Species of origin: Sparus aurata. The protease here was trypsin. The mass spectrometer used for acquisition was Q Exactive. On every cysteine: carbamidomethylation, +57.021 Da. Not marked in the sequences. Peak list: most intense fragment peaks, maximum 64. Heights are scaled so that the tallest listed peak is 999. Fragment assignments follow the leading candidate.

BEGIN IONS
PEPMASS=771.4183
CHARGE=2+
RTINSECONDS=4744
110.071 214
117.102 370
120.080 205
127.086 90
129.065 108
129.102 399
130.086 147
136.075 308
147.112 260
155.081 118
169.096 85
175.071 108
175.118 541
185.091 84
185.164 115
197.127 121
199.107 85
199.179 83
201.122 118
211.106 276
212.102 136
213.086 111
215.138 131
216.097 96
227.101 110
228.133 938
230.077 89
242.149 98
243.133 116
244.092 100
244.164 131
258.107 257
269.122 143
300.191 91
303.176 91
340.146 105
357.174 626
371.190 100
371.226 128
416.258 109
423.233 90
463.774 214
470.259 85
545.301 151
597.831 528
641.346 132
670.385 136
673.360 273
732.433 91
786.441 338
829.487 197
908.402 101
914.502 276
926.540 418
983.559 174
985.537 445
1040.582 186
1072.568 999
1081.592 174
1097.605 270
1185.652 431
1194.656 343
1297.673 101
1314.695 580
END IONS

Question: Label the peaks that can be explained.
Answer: y(9) (1072.568), b(2) (228.133), b(3) (357.174), y(11) (1314.695), y(1) (175.118), y(8) (985.537), y(10) (1185.652), y(6) (786.441), b(2)-NH3 (211.106), y(7) (914.502), y(5) (673.360), internal QE (258.107), y(4) (545.301), internal EL-CO (215.138), internal LS (201.122), internal EL (243.133), y(3) (416.258), b(3)-NH3 (340.146), y(11)-NH3 (1297.673), internal QEL (371.190), internal QI (242.149), y(2) (303.176), b(4) (470.259)

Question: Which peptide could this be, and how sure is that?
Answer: VQELSAQIQELQR - 99%
Likely also present: SSSSPGGGPPPIVTFR (2+, m/z 771.89): b(2) (175.071), y(3) (423.233), y(6) (732.433), y(7) (829.487), b(11) (908.402), y(8) (926.540), y(9) (983.559), y(10) (1040.582), y(11) (1097.605), y(12) (1194.656)